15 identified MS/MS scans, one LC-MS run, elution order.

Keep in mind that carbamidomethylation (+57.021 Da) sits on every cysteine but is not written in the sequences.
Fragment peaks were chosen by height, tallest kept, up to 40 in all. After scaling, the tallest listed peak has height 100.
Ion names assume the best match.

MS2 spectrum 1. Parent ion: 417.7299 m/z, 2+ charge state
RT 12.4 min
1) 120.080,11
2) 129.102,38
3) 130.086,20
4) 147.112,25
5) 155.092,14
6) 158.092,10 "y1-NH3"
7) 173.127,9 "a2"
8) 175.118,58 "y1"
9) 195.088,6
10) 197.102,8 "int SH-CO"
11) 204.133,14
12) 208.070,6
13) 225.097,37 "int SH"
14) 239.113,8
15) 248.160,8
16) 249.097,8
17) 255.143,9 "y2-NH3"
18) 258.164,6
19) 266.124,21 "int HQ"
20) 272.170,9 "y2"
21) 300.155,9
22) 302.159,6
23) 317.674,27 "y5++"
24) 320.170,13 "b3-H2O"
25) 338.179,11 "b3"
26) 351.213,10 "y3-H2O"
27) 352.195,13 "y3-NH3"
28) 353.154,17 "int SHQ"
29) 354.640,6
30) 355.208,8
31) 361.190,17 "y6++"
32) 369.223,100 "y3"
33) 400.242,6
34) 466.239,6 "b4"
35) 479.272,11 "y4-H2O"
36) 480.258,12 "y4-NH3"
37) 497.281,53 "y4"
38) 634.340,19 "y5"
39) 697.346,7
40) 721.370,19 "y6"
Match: ISHQPPR
How sure: 99%
Precursor error: -6.6 ppm

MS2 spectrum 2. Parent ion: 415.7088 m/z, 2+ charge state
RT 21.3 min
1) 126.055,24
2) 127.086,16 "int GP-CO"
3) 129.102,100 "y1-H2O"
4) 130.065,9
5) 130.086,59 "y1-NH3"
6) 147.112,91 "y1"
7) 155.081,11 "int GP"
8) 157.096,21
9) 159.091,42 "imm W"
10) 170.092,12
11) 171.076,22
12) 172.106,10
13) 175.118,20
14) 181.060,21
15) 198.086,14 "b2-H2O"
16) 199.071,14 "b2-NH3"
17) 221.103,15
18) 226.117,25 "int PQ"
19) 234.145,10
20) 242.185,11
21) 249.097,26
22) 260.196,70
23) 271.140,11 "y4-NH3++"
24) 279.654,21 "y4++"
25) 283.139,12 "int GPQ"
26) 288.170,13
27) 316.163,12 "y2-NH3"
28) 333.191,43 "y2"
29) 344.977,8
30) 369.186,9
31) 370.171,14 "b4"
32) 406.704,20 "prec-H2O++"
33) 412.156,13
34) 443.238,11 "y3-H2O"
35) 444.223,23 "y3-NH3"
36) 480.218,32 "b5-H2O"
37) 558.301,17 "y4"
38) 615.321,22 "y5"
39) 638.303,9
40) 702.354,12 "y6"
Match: QSGPQWK
How sure: 99%
Precursor error: -6.3 ppm

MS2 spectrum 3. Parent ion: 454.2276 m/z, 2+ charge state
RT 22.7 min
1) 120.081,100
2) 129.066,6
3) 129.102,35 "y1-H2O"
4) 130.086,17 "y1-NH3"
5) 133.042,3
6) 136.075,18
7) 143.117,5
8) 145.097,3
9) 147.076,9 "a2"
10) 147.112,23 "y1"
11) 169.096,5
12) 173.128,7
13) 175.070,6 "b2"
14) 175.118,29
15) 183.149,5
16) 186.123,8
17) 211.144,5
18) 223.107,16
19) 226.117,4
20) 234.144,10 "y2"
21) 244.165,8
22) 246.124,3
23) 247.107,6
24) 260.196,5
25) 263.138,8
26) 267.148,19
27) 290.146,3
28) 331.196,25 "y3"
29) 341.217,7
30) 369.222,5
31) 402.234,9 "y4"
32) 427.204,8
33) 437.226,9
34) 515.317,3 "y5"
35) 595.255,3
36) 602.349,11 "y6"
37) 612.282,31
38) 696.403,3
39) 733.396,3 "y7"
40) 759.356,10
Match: SSMSIAPSK
How sure: 99%
Precursor error: -8.2 ppm

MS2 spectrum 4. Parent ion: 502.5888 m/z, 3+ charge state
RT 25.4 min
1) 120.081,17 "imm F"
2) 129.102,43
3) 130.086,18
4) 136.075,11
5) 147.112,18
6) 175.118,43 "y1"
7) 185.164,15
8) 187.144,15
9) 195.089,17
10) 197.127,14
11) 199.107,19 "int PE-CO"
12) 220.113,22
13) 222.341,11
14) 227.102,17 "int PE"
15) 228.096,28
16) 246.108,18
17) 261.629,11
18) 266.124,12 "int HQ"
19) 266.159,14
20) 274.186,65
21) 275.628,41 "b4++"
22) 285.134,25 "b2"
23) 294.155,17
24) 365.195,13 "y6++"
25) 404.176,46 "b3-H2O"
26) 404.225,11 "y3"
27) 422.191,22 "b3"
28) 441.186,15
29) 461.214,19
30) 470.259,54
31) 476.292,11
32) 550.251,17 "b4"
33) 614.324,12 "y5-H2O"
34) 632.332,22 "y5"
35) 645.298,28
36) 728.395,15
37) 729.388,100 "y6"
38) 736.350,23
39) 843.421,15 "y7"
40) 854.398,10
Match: HFHQLNPEVTQR
How sure: 99%
Precursor error: -5.9 ppm

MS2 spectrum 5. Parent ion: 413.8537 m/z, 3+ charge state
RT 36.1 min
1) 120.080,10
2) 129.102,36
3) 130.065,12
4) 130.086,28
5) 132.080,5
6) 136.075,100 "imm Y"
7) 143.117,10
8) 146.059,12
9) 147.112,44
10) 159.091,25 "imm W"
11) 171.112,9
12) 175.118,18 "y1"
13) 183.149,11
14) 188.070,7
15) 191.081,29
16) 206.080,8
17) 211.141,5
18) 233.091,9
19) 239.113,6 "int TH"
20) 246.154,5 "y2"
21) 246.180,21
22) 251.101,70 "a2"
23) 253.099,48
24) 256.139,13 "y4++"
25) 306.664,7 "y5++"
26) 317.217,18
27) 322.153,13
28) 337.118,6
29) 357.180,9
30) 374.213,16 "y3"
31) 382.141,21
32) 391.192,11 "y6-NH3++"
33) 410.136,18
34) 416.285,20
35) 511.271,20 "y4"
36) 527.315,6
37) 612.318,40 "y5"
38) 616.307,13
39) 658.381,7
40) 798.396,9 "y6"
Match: DYYWTHQAR
How sure: 99%
Precursor error: -6.1 ppm

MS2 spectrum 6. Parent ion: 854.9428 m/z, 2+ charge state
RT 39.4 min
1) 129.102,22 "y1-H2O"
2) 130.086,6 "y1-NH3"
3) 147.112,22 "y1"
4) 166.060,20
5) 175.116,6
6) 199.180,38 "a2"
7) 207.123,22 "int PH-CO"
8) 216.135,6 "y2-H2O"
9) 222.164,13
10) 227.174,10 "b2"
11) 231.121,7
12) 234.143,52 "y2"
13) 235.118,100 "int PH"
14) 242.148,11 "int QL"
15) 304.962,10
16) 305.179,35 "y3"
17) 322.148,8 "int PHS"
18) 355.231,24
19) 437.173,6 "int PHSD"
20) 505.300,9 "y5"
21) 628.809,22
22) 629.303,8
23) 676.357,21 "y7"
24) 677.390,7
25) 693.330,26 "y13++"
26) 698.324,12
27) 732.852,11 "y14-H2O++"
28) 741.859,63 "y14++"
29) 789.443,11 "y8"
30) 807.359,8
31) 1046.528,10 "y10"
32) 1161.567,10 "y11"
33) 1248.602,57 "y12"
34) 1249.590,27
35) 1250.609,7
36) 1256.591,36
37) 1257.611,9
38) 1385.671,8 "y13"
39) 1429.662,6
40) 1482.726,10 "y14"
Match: ILPHSDEQLGNSLASK
How sure: 99%
Precursor error: -4.7 ppm

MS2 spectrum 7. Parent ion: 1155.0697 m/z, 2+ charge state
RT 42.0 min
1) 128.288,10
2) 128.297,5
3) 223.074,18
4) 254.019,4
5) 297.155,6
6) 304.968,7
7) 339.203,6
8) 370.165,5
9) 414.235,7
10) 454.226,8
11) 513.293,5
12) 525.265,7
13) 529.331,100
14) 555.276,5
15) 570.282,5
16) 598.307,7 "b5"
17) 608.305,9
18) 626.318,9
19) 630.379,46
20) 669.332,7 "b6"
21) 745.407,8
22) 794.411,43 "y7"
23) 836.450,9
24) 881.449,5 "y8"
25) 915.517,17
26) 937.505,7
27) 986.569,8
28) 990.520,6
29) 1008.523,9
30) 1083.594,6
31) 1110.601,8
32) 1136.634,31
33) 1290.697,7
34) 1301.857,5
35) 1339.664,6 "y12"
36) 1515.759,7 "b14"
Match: VPYTHASTLSEELSPPSHQTK
How sure: 90%
Precursor error: -3.8 ppm

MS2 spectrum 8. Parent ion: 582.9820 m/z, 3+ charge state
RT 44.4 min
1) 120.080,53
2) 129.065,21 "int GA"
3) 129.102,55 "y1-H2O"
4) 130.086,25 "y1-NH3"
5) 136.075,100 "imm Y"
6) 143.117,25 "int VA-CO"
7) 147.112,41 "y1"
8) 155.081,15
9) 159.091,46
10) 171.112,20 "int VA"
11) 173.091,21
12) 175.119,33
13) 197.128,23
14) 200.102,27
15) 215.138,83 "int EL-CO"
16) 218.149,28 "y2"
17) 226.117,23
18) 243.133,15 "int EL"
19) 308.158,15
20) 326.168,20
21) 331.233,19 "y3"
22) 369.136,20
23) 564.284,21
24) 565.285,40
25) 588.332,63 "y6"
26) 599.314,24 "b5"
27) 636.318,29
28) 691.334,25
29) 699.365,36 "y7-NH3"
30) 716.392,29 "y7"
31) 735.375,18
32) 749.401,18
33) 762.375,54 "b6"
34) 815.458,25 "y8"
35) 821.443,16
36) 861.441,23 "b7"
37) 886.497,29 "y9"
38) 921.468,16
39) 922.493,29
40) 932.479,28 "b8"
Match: KINDQYVAVQGAELAK
How sure: 99%
Precursor error: -4.0 ppm

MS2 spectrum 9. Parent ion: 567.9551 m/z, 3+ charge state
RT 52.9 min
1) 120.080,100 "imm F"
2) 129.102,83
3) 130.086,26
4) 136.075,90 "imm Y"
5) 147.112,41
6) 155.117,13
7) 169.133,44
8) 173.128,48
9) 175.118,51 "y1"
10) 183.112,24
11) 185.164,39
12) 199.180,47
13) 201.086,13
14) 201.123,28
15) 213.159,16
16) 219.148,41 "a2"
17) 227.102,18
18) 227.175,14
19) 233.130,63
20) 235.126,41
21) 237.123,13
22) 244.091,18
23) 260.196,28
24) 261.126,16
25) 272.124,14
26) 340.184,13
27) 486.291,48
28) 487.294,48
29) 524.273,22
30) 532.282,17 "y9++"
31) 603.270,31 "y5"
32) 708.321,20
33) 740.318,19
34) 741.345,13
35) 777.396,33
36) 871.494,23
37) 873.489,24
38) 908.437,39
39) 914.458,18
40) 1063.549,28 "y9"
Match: VFYTQPLLHPSEDR
How sure: 90%
Precursor error: -5.1 ppm

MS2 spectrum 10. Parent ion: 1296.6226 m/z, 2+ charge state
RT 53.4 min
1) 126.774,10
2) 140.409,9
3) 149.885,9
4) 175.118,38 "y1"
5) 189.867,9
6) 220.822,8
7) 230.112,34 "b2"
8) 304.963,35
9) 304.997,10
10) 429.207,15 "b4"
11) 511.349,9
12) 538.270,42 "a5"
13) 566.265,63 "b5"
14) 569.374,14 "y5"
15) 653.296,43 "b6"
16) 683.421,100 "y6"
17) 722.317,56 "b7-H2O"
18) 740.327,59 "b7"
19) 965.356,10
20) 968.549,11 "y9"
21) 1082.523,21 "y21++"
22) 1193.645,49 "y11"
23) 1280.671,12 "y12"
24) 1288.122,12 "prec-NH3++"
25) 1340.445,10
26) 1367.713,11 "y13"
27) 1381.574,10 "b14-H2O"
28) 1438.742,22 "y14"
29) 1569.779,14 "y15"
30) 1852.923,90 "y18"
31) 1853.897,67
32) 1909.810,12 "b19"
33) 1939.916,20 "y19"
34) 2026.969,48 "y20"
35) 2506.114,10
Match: TQAQHSSPGEMASSPQGLDNPALLR
How sure: 99%
Precursor error: -3.5 ppm

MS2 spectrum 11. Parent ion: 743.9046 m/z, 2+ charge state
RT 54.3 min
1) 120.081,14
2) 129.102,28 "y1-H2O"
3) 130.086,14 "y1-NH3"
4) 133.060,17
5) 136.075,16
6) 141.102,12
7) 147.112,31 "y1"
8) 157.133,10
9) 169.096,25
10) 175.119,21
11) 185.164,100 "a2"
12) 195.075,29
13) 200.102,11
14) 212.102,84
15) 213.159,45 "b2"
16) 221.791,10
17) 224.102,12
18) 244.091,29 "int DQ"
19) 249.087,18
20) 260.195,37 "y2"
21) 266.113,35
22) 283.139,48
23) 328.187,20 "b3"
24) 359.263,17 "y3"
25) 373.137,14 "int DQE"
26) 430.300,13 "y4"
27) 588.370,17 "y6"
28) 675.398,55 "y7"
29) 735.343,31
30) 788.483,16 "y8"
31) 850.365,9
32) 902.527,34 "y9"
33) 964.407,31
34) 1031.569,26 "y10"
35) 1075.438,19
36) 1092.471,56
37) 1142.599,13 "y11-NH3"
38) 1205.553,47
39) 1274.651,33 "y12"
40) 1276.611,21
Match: VLDQENLSSAAVLK
How sure: 99%
Precursor error: -6.2 ppm
Apparently also in the isolation window: NPAIQNDFSYYR (2+, m/z 744.35): y1 175.119, b2 212.102, b3 283.139, y5 735.343, y6 850.365, y7 964.407, y8 1092.471, y9 1205.553

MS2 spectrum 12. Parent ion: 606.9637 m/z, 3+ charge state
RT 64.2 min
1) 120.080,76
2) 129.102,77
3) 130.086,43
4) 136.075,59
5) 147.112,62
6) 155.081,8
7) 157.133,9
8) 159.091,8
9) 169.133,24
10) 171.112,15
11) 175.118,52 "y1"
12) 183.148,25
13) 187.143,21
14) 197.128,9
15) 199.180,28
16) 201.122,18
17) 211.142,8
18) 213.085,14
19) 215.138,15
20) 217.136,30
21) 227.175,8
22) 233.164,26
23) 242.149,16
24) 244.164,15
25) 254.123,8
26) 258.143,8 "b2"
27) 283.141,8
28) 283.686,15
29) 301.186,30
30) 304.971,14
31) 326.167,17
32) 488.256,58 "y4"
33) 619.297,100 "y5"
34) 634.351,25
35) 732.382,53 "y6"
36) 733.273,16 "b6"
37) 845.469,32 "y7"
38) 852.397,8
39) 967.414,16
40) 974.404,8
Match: EKEDCALQLLMAQNR
How sure: 98%
Precursor error: -3.9 ppm

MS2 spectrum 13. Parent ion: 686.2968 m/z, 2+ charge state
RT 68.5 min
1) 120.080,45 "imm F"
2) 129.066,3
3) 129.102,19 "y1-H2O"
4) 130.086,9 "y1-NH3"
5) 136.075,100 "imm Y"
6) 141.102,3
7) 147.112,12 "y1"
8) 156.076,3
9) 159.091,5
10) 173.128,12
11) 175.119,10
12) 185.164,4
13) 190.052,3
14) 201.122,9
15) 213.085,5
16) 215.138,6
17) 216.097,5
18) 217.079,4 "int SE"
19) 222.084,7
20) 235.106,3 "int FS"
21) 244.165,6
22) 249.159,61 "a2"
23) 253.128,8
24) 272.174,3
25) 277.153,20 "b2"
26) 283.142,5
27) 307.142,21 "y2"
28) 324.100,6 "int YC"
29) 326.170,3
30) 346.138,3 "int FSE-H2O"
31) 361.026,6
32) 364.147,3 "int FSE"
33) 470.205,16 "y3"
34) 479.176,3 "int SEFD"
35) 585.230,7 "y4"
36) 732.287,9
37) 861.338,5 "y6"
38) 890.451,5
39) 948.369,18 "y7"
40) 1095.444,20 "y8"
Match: LYFSEFDYCK
How sure: 99%
Precursor error: -4.5 ppm

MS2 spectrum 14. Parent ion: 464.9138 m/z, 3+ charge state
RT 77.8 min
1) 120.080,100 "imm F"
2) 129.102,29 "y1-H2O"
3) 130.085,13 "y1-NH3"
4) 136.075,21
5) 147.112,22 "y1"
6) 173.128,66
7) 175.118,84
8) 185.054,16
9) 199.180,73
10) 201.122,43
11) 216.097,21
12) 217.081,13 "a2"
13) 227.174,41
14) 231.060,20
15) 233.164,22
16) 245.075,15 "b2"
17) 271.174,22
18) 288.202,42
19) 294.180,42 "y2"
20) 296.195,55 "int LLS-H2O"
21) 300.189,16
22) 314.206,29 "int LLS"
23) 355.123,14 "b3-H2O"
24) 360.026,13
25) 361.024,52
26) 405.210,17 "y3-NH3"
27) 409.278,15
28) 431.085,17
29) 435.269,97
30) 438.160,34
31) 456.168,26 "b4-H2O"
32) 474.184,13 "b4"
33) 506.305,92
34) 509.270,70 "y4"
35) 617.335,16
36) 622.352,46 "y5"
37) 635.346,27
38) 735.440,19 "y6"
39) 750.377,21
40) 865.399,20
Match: EDQTLALLSQFK
How sure: 99%
Precursor error: -7.2 ppm

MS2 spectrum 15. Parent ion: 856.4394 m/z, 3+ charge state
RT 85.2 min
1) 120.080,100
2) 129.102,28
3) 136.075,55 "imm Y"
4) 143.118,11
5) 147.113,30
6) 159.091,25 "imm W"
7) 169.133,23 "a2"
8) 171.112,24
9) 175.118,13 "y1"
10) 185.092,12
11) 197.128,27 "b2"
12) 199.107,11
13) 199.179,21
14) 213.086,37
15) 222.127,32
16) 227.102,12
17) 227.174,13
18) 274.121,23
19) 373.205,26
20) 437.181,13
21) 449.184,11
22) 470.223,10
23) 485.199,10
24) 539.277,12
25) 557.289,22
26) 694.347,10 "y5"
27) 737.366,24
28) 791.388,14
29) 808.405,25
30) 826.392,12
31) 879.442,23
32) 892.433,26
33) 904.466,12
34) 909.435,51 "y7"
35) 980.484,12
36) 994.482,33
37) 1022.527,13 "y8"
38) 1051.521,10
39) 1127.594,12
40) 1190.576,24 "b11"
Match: VPPEGPWELQGIELLSQNELYR
How sure: 90%
Precursor error: -4.0 ppm

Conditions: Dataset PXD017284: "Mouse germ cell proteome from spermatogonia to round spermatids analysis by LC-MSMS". The sample derives from Mus musculus. Sample details: material: male germ cells; fraction: fraction 2. The protease here was trypsin. Instrument: Q Exactive HF (fragmentation by HCD).